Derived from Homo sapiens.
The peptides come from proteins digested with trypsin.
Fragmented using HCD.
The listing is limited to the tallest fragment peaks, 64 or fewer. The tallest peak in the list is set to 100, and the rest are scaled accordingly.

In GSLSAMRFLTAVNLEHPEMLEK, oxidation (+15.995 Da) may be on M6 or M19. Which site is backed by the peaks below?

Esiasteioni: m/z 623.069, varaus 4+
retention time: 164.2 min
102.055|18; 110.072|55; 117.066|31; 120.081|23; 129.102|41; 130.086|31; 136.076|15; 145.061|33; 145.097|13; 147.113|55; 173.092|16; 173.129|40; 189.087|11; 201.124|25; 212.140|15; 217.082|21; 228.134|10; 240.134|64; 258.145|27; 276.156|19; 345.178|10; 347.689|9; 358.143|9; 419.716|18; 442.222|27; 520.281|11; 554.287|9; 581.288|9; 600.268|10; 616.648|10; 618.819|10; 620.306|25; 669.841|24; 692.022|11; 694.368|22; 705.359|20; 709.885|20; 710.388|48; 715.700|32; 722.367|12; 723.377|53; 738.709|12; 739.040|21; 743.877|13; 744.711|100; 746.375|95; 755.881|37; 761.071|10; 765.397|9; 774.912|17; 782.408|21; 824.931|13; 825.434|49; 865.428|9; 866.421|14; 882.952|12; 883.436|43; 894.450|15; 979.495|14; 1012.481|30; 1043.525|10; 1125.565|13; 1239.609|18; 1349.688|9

Modification site M6, peptide GSLSAM(+15.99)RFLTAVNLEHPEMLEK. Take y_6+ at 746.375, y_13++ at 755.881 and y_7+ at 883.436: this evidence fits M6 and not M19.

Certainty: almost certain
Assignments: E immonium = 102.055; H immonium = 110.072; a_2+ = 117.066; F immonium = 120.081; y_1-H2O+ = 129.102; y_1-NH3+ = 130.086; b_2+ = 145.061; internal TA-CO = 145.097; y_1+ = 147.113; internal TA = 173.092; internal SL-CO = 173.129; internal SL = 201.124; internal NL = 228.134; b_3-H2O+ = 240.134; b_3+ = 258.145; y_2+ = 276.156; b_4+ = 345.178; internal PEM = 358.143; y_7++ = 442.222; y_4+ = 520.281; internal PEMLE = 600.268; precursor-NH3++++ = 618.819; y_10++ = 620.306; y_11++ = 669.841; y_17+++ = 692.022; y_12++ = 705.359; y_18+++ = 715.700; b_20+++ = 738.709; b_20+++ isotope = 739.040; y_19+++ = 744.711; y_6+ = 746.375; y_13++ = 755.881; y_20+++ = 782.408; y_7-H2O+ = 865.428; b_8+ = 866.421; y_7+ = 883.436; y_8+ = 1012.481; y_9+ = 1125.565; y_10+ = 1239.609